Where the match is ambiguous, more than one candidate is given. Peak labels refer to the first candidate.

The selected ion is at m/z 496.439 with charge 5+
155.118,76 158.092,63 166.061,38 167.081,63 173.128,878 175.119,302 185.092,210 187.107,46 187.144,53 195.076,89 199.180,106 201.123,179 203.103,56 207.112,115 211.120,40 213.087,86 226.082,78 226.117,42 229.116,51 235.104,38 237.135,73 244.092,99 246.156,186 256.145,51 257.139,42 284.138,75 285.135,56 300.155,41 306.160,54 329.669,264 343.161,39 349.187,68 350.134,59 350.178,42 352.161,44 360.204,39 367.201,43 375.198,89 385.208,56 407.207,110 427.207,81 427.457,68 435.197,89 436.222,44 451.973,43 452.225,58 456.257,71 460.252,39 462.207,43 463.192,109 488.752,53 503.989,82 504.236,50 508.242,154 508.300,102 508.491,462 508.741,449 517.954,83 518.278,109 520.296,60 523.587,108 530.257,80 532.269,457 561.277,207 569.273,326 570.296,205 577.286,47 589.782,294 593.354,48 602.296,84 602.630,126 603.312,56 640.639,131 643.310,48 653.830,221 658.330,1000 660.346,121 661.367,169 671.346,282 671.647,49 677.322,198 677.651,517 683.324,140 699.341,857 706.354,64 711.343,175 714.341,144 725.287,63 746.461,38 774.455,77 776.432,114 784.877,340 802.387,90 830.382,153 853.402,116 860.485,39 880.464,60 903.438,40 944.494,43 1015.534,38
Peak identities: 175.119 y1 +R, 306.160 y2 +M, 407.207 y3 +T, 520.296 y4 +I, 706.354 y6 +GE, 488.752 y8++ +NR, 532.269 y9++ +S, 589.782 y10++ +D, 653.830 y11++ +K, 436.222 y11+++, 711.343 y12++ +D, 784.877 y13++ +F, 523.587 y13+++, 853.402 y14++ +H, 569.273 y14+++, 602.296 y15+++ +V, 640.639 y16+++ +D, 683.324 y17+++ +Q, 158.092 y1-NH3, 213.087 b2-H2O, 203.103 a2, 300.155 internal GEI, 343.161 internal QDV, 352.161 internal DVH, 602.630 y15+++ 13C
Suggested sequence: ETSIQDVHFDKDSNRGEITMR, probability 0.99
Modifications: none | Matched intensity: 26% | Cleavages seen: 15 of 20 | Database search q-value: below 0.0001 | Source protein: Transporter, Tim44 family (SPO3886, Q5LLN6) | Protein positions: 147-167 | Organism: Ruegeria pomeroyi | Order taken from the database: E1-I4, N14-R15, G16-E17
Another precursor seems to contribute: ARVENEMPWEAR (3+), giving 246.156 y2, 375.198 y3, 456.257 b4, 561.277 y4, 570.296 b5, 658.330 y5, 699.341 b6, 830.382 b7

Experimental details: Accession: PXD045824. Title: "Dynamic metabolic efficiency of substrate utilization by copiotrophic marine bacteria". The study covers Alteromonas macleodii and Ruegeria pomeroyi DSS-3. The sample: strain: DSS-3; material: cells; medium: glucose + acetate. The proteins had been digested by trypsin. Instrument of acquisition: Orbitrap Fusion.